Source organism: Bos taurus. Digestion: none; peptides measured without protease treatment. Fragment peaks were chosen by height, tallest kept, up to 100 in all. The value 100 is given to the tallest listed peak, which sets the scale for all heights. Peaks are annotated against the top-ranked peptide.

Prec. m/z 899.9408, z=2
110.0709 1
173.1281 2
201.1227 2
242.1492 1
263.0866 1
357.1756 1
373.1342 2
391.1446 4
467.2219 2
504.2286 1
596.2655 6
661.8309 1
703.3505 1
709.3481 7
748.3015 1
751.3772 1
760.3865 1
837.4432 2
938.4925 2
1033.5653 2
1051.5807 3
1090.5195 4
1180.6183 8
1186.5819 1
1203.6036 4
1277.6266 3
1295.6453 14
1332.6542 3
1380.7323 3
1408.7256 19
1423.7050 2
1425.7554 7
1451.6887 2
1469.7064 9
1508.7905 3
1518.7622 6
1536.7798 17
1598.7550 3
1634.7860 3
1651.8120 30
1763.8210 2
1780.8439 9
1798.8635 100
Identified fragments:
y2 +DE	263.09
y3 +Q	391.14
y4 +L	504.23
y6 +ED	748.30
y9 +KTL	1090.52
y10 +I	1203.60
y11 +E	1332.65
y12 +H	1469.71
y13 +E	1598.76
b2 +SI	201.12
b4 +EH	467.22
b5 +E	596.27
b6 +I	709.35
b7 +K	837.44
b8 +T	938.49
b9 +L	1051.58
b10 +E	1180.62
b11 +D	1295.65
b12 +L	1408.73
b13 +Q	1536.78
b14 +D	1651.81
y3-H2O	373.13
y10-NH3	1186.58
y12-H2O	1451.69
b9-H2O	1033.57
b11-H2O	1277.63
b13-H2O	1518.76
b13-NH3²⁺	760.39
b14-NH3	1634.79
a2	173.13
a12	1380.73
a13	1508.79
prec	1798.86
internal LQ	242.15
internal DLQ	357.18
imm. H	110.07
Hits:
1) SIEHEIKTLEDLQDE (prob. 0.99)
PTMs: none
Molecular formula: C76H123N19O31
Share of listed intensity explained: 92%
Source protein: Signal transducer and activator of transcription (STAT1, A0A3Q1ME65)
Taxon: Bos taurus
Observed mass: 1797.867 Da